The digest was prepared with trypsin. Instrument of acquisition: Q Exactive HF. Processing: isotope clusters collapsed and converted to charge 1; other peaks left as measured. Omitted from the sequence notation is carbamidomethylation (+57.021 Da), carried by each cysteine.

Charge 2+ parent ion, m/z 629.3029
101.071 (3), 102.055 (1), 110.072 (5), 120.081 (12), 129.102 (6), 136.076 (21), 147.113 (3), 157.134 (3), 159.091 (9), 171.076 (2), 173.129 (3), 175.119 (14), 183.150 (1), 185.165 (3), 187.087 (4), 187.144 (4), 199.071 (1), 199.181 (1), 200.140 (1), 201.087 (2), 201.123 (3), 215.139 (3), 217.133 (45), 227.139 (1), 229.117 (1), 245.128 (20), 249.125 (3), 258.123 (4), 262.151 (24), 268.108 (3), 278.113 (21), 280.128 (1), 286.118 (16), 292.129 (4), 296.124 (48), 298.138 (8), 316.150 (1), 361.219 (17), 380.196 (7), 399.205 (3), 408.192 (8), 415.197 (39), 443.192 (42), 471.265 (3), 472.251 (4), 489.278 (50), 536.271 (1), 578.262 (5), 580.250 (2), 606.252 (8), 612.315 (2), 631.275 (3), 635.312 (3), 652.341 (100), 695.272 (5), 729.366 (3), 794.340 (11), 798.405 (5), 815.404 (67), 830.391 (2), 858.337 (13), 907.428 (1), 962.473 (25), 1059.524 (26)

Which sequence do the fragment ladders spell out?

The neutral mass calculated from the precursor m/z 629.3029 and charge 2+ is 1256.591 Da.

y ladder from the C-terminus, baseline water + proton = 19.018:
y1 175.119: +156.101 = R
y2 262.151: +87.032 = S
y3 361.219: +99.068 = V
y4 489.278: +128.059 = Q
y5 652.341: +163.063 = Y
y6 815.404: +163.063 = Y
y7 962.473: +147.069 = F
y8 1059.524: +97.051 = P
Gap from the last y ion to MH+: 198.07 = a gap of unknown composition

From the N-terminus, the b series, with one proton (1.007) as its origin:
b ion 199.071: +198.064 = a gap of unknown composition
b ion 296.124: +97.053 = P
b ion 443.192: +147.068 = F
b ion 606.252: +163.060 = Y

Putting the steps together: (198.064 Da)PFYYQVSR. This is not a full sequence.

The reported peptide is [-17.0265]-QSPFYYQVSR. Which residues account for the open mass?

[-17.0265]-QS weighs 198.064, for the gap of 198.064.
Whole peptide: calculated 1256.583 Da, measured 1256.591.

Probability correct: 99%
Identified fragments: imm(Q) at 101.07; imm(F) at 120.08; imm(Y) at 136.08; a(2) at 171.08; y(1) at 175.12; b(2) at 199.07; internal PF-CO at 217.13; internal PF at 245.13; y(2) at 262.15; b(3)-H2O at 278.11; internal YQ at 292.13; b(3) at 296.12; y(3) at 361.22; internal PFY at 408.19; a(4) at 415.20; b(4) at 443.19; y(4)-H2O at 471.27; y(4)-NH3 at 472.25; y(4) at 489.28; a(5) at 578.26; b(5) at 606.25; y(5)-NH3 at 635.31; y(5) at 652.34; y(6) at 815.40; y(7) at 962.47; y(8) at 1059.52